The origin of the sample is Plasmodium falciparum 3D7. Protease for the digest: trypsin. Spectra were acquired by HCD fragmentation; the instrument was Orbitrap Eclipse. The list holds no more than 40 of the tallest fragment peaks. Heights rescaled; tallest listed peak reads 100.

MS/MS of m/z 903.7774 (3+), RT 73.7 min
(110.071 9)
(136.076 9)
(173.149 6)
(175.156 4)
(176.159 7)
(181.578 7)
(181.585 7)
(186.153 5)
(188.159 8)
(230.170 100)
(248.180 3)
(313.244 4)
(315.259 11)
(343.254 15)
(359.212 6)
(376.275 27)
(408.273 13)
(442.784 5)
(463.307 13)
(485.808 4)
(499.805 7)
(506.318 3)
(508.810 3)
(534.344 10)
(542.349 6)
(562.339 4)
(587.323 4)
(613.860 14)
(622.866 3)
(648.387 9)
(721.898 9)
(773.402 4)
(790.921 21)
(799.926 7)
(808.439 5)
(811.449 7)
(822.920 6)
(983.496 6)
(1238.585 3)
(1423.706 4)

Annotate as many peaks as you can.
y1	376.275
y2	463.307
y3	534.344
y4	648.387
y5	811.449
y7	983.496
b1	343.254
b3^2	408.273
b4-98^2	442.784
b5-98^2	499.805
b7-98^2	613.860
b9-98^2	721.898
a1	315.259
immonium Y	136.076
tag ion	230.170

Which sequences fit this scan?
[TMT6plex]-LK[TMT6plex]DS[Phospho]NIDTDADGDYNASK[TMT6plex] (prob. 0.98)